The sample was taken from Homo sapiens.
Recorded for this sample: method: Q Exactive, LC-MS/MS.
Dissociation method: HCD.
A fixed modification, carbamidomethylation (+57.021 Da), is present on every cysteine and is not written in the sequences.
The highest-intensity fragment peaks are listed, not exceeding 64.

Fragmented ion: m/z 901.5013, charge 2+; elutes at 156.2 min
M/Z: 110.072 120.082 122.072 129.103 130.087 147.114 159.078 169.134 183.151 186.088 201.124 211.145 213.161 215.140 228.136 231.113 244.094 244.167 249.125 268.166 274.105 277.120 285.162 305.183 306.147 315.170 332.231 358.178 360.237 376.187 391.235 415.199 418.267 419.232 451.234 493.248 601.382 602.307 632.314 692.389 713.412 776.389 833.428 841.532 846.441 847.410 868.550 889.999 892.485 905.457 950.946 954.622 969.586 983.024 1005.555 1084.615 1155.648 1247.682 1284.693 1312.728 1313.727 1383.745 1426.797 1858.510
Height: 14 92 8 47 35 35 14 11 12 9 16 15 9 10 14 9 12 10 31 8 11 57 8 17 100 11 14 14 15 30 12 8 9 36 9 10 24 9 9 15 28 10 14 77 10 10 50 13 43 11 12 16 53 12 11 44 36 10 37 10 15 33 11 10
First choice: TGFIVEADTPGIQIGRK
Est. probability: 99%
Theoretical neutral mass: 1800.9734 Da
Mass error: +8.1 ppm
Explained intensity: 52%
Precursor neutral mass: 1800.988 Da
Ions assigned: imm. F 120.082, y1-H2O 129.103, y1-NH3 130.087, y1 147.114, b2 159.078, int(IV) 213.161, int(PGI) 268.166, b3 306.147, y3 360.237, a4 391.235, b4 419.232, y5 601.382, y13(2+) 692.389, y8 868.550, p-H2O(2+) 892.485, y9 969.586, y10 1084.615, y11 1155.648, y12 1284.693, y13 1383.745